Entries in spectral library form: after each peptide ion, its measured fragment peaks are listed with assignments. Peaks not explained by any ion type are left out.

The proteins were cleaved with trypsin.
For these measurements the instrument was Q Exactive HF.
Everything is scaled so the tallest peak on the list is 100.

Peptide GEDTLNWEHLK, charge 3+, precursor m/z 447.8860
mz 129.1021 intensity 42 [y1-H2O]
mz 147.1124 intensity 28 [y1]
mz 159.0762 intensity 100 [a2]
mz 159.0914 intensity 34 [imm. W]
mz 187.0706 intensity 43 [b2]
mz 242.1844 intensity 12 [y2-H2O]
mz 260.1953 intensity 12 [y2]
mz 397.2568 intensity 32 [y3]
mz 526.3033 intensity 27 [y4]
mz 567.2249 intensity 18 [int(NWEH)]
mz 712.3750 intensity 28 [y5]
mz 826.4149 intensity 40 [y6]
Confidence: very strong

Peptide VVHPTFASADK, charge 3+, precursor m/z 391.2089
mz 120.0811 intensity 97 [imm. F]
mz 129.1024 intensity 100 [y1-H2O]
mz 130.0866 intensity 26 [y1-NH3]
mz 147.1127 intensity 30 [y1]
mz 167.0940 intensity 9 [y3(2+)]
mz 171.1492 intensity 14 [a2]
mz 244.1295 intensity 8 [y2-H2O]
mz 262.1401 intensity 26 [y2]
mz 318.1906 intensity 9 [b3-H2O]
mz 333.1772 intensity 15 [y3]
mz 336.2034 intensity 38 [b3]
mz 420.2081 intensity 28 [y4]
mz 491.2467 intensity 14 [y5]
mz 516.2903 intensity 7 [b5-H2O]
mz 534.3038 intensity 6 [b5]
mz 836.4148 intensity 9 [y8]
Confidence: very strong

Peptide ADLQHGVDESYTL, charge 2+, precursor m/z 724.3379
mz 132.1017 intensity 8 [y1]
mz 136.0758 intensity 100 [imm. Y]
mz 215.1394 intensity 9 [y2-H2O]
mz 233.1510 intensity 28 [y2]
mz 537.2816 intensity 9 [a5]
mz 565.2754 intensity 10 [b5]
mz 721.3635 intensity 18 [b7]
mz 836.3828 intensity 11 [b8]
mz 965.4336 intensity 10 [b9]
mz 1034.4512 intensity 14 [b10-H2O]
mz 1052.4517 intensity 7 [b10]
Confidence: very strong

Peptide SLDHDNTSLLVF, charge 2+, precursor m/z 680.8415
mz 120.0810 intensity 100 [imm. F]
mz 166.0862 intensity 37 [y1]
mz 173.1286 intensity 28 [a2]
mz 265.1548 intensity 41 [y2]
mz 568.2341 intensity 42 [b5]
mz 765.3184 intensity 27 [b7-H2O]
mz 783.3268 intensity 26 [b7]
mz 852.3414 intensity 91 [b8-H2O]
mz 853.3326 intensity 31 [b8-NH3]
mz 870.3604 intensity 80 [b8]
mz 965.4234 intensity 93 [b9-H2O]
mz 983.4374 intensity 76 [b9]
Confidence: very strong